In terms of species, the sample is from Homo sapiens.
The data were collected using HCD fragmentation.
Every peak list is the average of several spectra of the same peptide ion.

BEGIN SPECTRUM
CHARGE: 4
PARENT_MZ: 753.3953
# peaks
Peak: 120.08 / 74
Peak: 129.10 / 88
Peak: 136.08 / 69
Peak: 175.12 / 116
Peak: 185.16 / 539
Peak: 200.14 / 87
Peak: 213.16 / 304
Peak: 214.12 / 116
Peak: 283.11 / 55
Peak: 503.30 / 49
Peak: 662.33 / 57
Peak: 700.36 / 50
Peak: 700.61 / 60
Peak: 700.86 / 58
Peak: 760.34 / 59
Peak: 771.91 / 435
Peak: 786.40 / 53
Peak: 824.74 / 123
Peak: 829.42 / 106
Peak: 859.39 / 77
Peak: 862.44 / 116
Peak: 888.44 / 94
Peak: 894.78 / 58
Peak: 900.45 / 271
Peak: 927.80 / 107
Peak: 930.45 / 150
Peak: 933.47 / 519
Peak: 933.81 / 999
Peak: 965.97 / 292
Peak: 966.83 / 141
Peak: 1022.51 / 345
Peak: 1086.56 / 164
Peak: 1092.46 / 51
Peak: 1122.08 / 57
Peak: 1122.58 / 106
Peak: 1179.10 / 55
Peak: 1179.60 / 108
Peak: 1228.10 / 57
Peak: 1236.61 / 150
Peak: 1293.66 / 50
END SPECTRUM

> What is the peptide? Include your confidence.
LVVNIDNAKLASDDFRSKYQTEQSLR
Reliability: 0.99

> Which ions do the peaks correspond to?
175.12 -> y1+, 503.30 -> y4+, 771.91 -> y12++, 829.42 -> y13++, 930.45 -> y15++, 965.97 -> y16++, 1022.51 -> y17++, 1086.56 -> y18++, 1122.08 -> y19++, 1179.10 -> y20++, 786.40 -> y20+++, 1236.61 -> y21++, 824.74 -> y21+++, 862.44 -> y22+++, 900.45 -> y23+++, 933.47 -> y24+++, 700.36 -> y24++++, 213.16 -> b2+, 1228.10 -> y21-NH3++, 185.16 -> a2+, 200.14 -> AK internal, 214.12 -> VN internal, 120.08 -> F immonium, 136.08 -> Y immonium, 700.61 -> y24++++ 13C, 700.86 -> y24++++ 13C2, 933.81 -> y24+++ 13C, 1122.58 -> y19++ 13C, 1179.60 -> y20++ 13C